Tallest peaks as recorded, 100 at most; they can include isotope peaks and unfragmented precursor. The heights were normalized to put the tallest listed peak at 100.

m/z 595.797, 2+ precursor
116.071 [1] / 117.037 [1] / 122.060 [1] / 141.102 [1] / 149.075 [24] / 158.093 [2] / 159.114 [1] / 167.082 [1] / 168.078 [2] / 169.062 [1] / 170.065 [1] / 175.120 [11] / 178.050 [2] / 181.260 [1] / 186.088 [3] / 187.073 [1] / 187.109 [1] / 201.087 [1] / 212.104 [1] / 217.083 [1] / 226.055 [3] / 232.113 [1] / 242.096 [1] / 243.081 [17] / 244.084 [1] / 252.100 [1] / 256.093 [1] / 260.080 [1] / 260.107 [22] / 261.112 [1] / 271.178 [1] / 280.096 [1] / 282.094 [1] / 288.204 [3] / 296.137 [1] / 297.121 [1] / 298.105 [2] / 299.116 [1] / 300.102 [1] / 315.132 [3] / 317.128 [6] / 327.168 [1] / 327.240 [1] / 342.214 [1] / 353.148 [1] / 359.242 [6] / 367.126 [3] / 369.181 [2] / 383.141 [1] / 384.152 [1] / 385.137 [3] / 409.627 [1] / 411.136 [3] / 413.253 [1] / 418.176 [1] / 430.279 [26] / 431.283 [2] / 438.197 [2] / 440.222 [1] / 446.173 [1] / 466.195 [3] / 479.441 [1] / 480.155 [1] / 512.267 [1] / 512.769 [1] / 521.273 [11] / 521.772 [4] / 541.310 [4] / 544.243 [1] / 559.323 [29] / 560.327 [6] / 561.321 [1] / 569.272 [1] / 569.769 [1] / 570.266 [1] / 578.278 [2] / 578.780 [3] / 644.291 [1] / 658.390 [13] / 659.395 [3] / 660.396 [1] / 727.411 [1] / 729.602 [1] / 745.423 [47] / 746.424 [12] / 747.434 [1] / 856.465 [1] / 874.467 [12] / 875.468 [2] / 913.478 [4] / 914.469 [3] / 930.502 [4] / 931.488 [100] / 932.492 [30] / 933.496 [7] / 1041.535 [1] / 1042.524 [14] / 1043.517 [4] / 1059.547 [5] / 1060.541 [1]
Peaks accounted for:
158.093	y1-NH3+
159.114	internal-SV-CO
175.120	y1+
186.088	internal-QG
187.073	internal-GQ[Deamidated]
187.109	internal-SV
201.087	internal-EA
217.083	internal-Q[Deamidated]S
232.113	a2+
242.096	b2-H2O+
243.081	b2-NH3+
244.084	b2-NH3+ isotope
260.107	b2+
261.112	b2+ isotope
271.178	y2-NH3+
288.204	y2+
299.116	b3-H2O+
300.102	b3-NH3+
315.132	internal-QGQ[Deamidated]
317.128	b3+
342.214	y3-NH3+
359.242	y3+
413.253	y4-NH3+
418.176	a4+
430.279	y4+
431.283	y4+ isotope
446.173	b4+
521.273	y10-H2O++
521.772	y10-H2O++ isotope
541.310	y5-H2O+
559.323	y5+
560.327	y5+ isotope
658.390	y6+
659.395	y6+ isotope
660.396	y6+ 2nd isotope
727.411	y7-H2O+
745.423	y7+
746.424	y7+ isotope
747.434	y7+ 2nd isotope
874.467	y8+
875.468	y8+ isotope
913.478	y9-H2O+
914.469	y9-NH3+
931.488	y9+
932.492	y9+ isotope
933.496	y9+ 2nd isotope
1041.535	y10-H2O+
1042.524	y10-NH3+
1059.547	y10+
1060.541	y10+ isotope
Candidates:
#1 MQGQ[Deamidated]SVEAALR, probability 99%
Intensity explained: 83%
Order not shown by the fragments: none

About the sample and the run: Organism: Homo sapiens. Digestion was done with trypsin. The fragmentation method was HCD.